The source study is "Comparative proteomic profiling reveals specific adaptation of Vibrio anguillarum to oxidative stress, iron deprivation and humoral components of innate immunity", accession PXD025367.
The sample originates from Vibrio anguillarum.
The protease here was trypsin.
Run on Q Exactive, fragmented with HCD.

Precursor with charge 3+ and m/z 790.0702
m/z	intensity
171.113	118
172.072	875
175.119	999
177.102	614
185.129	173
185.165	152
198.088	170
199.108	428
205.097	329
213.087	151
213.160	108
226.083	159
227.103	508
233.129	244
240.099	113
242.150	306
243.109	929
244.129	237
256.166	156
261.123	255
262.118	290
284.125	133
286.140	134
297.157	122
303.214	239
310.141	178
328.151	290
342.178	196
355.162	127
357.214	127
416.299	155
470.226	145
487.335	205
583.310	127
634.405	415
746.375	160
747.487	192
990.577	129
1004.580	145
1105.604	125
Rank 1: YPETAALVADMTDDQIFALKR (99%)
Elemental formula: C105H166N26O34S
Share of listed intensity explained: 42%
Cleavages seen: 10 of 20
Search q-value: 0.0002
Protein match: Pyruvate dehydrogenase E1 component (aceE, A0A289G9Q7)
Location: 340-360
Species: Vibrio anguillarum
Measured neutral mass: 2367.189 Da
Fragment ions:
y(1)	175.119
y(2)	303.214
y(3)	416.299
y(4)	487.335
y(5)	634.405
y(6)	747.487
y(8)	990.577
y(9)	1105.604
b(2)	261.123
b(7)	746.375
a(2)	233.129
internal TAA	244.129
internal AAL	256.166
internal VAD	286.140
internal PET-H2O	310.141
internal PET	328.151
internal TAAL	357.214
internal PETAA	470.226
internal PETAAL	583.310